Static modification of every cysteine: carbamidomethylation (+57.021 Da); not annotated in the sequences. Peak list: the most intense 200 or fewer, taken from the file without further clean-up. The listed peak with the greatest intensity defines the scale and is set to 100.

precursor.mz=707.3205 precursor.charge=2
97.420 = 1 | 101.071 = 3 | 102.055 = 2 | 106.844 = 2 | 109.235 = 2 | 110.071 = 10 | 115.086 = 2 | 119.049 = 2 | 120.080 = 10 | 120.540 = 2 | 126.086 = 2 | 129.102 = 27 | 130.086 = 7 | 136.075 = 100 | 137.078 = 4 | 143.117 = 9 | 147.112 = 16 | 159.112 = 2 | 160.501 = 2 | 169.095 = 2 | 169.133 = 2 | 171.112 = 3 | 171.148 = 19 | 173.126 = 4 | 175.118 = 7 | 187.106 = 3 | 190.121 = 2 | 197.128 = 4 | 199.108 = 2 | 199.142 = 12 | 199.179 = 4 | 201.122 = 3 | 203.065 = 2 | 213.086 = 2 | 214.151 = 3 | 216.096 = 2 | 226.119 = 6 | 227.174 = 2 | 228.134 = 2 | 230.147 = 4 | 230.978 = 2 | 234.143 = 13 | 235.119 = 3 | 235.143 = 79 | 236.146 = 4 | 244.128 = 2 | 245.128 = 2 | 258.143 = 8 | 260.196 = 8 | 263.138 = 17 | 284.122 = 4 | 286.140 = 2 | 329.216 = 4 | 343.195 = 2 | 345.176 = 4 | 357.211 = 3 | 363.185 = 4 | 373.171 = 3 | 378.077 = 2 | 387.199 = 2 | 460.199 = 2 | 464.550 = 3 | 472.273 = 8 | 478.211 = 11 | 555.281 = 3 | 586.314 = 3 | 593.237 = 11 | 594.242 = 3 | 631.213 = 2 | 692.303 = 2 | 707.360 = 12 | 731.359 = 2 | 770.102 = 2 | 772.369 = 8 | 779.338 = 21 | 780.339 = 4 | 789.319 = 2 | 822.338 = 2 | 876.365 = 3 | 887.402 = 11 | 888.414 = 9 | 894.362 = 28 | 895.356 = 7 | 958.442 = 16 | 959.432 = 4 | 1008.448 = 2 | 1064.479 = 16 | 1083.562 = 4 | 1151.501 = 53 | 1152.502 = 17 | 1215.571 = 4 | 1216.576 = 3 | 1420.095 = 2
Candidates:
1) YVSGIDSVDDESK - confident, 99%
PTMs: none; Elemental formula: C59H92N14O26; Calculated monoisotopic mass: 1412.6307 Da; Explained intensity: 67%; Backbone bonds with an ion: 10 of 12; From protein: AMP deaminase 2 (MEDL_34808, A0A8S3SWV5); Position in protein: 592-604; Order taken from the database: Y1-V2, G4-I5
Peaks accounted for: 147.11 y_1, 234.14 y_2, 363.19 y_3, 478.21 y_4, 593.24 y_5, 692.30 y_6, 779.34 y_7, 894.36 y_8, 1064.48 y_10, 1151.50 y_11, 263.14 b_2, 129.10 y_1-H2O, 130.09 y_1-NH3, 345.18 y_3-H2O, 460.20 y_4-H2O, 876.37 y_8-H2O, 245.13 b_2-H2O, 235.14 a_2, 143.12 int GI-CO, 159.11 int VS-CO, 169.10 int VS-H2O, 171.11 int GI, 187.11 int VS, 203.07 int DS, 226.12 int VSG-H2O, 244.13 int VSG, 258.14 int SGI, 286.14 int GID, 357.21 int VSGI, 373.17 int SGID, 102.06 immonium E, 136.08 immonium Y, 137.08 immonium Y isotope, 236.15 a_2 isotope, 594.24 y_5 isotope, 780.34 y_7 isotope, 1152.50 y_11 isotope

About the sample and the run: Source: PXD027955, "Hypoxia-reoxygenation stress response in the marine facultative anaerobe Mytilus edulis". Sample species: Mytilus edulis. The sample: material: digestive gland mitochondria; extract: phosphoprotein enrichment; treatment: hypoxia-reoxygenation (10 min anoxia, 15 min reoxygenation). Proteins were subjected to digestion with trypsin. Note that the instrument was Q Exactive.